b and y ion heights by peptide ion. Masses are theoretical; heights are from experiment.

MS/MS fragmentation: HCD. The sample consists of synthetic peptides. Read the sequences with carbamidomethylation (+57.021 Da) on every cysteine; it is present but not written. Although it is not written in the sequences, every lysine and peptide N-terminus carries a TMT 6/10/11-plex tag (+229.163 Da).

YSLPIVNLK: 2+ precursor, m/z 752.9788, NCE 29
376.276,20 y1;393.234,27 b1
456.808,3 y6^2;480.266,25 b2
489.360,9 y2;513.350,1 y7^2
593.350,89 b3;603.403,20 y3
690.402,3 b4;702.471,14 y4
803.486,12 b5;815.555,4 y5
902.555,13 b6;912.608,100 y6
1016.598,8 b7;1025.692,10 y7
1112.724,22 y8;1129.682,9 b8

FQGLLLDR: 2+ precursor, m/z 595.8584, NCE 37
175.119,100 y1;290.146,5 y2
377.239,22 b1;403.230,4 y3
505.297,13 b2;516.314,5 y4
562.319,35 b3;629.398,4 y5
675.403,61 b4;686.420,14 y6
788.487,50 b5;814.478,21 y7
901.571,10 b6;1016.598,49 b7

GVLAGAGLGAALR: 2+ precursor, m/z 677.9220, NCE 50
175.119,88 y1;287.192,100 b1
288.203,15 y2;386.260,74 b2
430.277,4 y4;487.299,8 y5
499.344,46 b3;570.381,30 b4
600.383,5 y6;627.403,57 b5
657.404,5 y7;698.440,24 b6
728.441,3 y8;755.461,74 b7
785.463,8 y9;856.500,6 y10
868.545,6 b8;925.567,10 b9
969.584,4 y11;996.604,2 b10

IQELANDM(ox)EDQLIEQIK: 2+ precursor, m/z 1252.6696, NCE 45
343.254,69 b1;376.276,56 y1
471.313,66 b2;489.360,24 y2
600.355,100 b3;617.418,15 y3
713.440,49 b4;746.461,16 y4
784.477,31 b5;859.545,6 y5
898.520,12 b6;972.629,2 y6
1013.547,25 b7;1100.688,1 y7

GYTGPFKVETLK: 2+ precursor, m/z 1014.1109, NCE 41
287.192,43 b1;376.276,100 y1
450.255,40 b2;489.360,30 y2
551.303,33 b3;590.407,36 y3
605.355,16 b7^2;608.324,43 b4
654.889,8 b8^2;719.450,25 y4
738.963,8 y9^2;789.487,8 y10^2
818.518,25 y5;852.445,18 b6
1175.776,11 y6;1209.703,48 b7
1308.772,15 b8;1437.814,17 b9
1476.919,10 y9

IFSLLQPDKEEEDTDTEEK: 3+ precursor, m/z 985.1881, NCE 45
343.254,82 b1;376.276,36 y1
490.323,57 b2;505.318,24 y2
577.355,100 b3;634.361,8 y3
690.439,56 b4;735.409,24 y4
803.523,26 b5;850.436,5 y5
905.952,2 y11^2;931.581,12 b6
951.483,10 y6;1066.510,4 y7
1195.553,3 y8;1324.595,2 y9
1453.638,2 y10

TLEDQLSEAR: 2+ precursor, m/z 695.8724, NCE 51
175.119,100 y1;246.156,74 y2
331.218,61 b1;375.199,10 y3
444.302,36 b2;462.231,7 y4
573.345,40 b3;575.315,4 y5
688.371,83 b4;703.373,12 y6
816.430,16 b5;818.400,2 y7

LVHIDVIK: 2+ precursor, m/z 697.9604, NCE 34
343.254,100 b1;376.276,63 y1
404.250,6 b5^2;442.323,89 b2
453.784,2 b6^2;477.303,15 y6^2
489.360,33 y2;526.837,7 y7^2
579.382,60 b3;588.428,62 y3
692.466,25 b4;703.455,67 y4
807.493,45 b5;816.539,40 y5
906.561,15 b6;953.598,48 y6
1019.645,12 b7;1052.667,21 y7

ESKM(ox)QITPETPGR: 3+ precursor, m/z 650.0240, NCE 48
175.119,100 y1;232.140,8 y2
328.672,3 y6^2;329.193,97 y3
359.213,74 b1;402.255,42 b3^2
430.241,86 y4;446.245,34 b2
475.773,7 b4^2;539.802,11 b5^2
559.283,10 y5;596.344,3 b6^2
656.336,84 y6;757.384,19 y7
803.503,10 b3;870.468,14 y8
998.527,10 y9